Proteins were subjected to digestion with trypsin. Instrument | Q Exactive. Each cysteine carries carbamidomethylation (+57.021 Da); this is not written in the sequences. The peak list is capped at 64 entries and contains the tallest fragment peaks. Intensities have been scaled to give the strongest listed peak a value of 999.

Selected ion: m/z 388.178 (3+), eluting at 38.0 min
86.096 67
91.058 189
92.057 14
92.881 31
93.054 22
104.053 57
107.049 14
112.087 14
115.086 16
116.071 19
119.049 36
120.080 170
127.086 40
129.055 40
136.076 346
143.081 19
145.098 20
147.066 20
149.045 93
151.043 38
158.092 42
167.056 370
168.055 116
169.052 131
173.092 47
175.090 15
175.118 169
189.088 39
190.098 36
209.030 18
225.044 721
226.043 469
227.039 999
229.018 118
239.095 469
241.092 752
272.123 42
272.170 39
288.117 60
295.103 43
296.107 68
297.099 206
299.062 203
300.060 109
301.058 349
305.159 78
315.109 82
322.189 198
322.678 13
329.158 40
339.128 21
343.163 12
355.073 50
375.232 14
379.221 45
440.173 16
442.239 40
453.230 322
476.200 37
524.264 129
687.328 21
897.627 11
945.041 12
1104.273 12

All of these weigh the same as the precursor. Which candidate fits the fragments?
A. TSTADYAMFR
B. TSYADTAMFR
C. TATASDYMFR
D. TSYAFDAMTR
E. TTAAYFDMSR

TSTADYAMFR, choice A. b and y ions that find a matching peak: 7 for A, 5 for B, 4 for C, 2 for D and 1 for E.

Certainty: firm
Fragment ions: 136.076 (Imm-Y); 453.230 (y_3); 322.189 (y_2); 120.080 (Imm-F); 175.118 (y_1); 524.264 (y_4); 305.159 (y_2-NH3); 104.053 (Imm-M); 158.092 (y_1-NH3); 272.123 (b_3-H2O); 189.088 (b_2); 476.200 (b_5); 687.328 (y_5); 112.087 (Imm-R-NH3); 343.163 (b_4-H2O)